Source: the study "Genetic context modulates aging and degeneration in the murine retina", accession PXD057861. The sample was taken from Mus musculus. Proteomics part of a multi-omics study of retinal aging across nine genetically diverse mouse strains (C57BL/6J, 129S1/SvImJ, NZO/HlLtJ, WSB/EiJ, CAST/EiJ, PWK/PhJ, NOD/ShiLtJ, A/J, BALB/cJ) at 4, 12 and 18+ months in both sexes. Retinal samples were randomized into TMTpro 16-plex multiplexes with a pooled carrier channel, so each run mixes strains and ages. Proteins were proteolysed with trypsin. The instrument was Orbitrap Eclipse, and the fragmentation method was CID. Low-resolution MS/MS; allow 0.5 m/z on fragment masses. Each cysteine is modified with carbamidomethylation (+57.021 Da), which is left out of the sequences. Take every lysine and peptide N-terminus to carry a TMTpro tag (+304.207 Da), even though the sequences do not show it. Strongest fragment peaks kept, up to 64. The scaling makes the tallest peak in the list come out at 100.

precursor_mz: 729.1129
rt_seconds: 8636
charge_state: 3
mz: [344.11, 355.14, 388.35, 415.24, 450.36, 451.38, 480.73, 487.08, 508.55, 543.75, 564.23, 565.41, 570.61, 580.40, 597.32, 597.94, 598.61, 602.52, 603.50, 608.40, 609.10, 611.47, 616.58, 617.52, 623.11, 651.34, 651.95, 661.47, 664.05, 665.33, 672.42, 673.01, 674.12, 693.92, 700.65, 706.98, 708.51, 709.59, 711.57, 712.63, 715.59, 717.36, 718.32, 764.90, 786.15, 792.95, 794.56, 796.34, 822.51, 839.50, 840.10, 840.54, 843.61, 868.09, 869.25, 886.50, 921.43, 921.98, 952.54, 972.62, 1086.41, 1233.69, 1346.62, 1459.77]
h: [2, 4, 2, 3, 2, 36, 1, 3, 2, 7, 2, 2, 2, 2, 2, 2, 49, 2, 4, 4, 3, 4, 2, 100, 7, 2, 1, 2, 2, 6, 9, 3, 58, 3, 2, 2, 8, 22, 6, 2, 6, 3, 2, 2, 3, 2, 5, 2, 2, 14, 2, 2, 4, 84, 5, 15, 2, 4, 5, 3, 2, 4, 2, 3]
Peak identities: 451.38 y1; 487.08 b6^2; 580.40 y2-18; 598.61 y2; 602.52 b3; 608.40 b8-18^2; 617.52 b8^2; 674.12 b9^2; 708.51 y3-18; 709.59 y3-17; 715.59 b4; 794.56 b11^2; 822.51 y4-17; 839.50 y4; 843.61 b5; 868.09 b12^2; 952.54 y5; 972.62 b6; 1233.69 b8; 1459.77 b10
Best hit: ILALQENFLLQFK
Reliability: 99%
PTMs: only the fixed ones; Monoisotopic mass: 2184.3168 Da; Matched intensity: 75%; Backbone bonds with an ion: 9 of 12; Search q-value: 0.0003; Organism: Mus musculus; Measured neutral mass: 2184.317 Da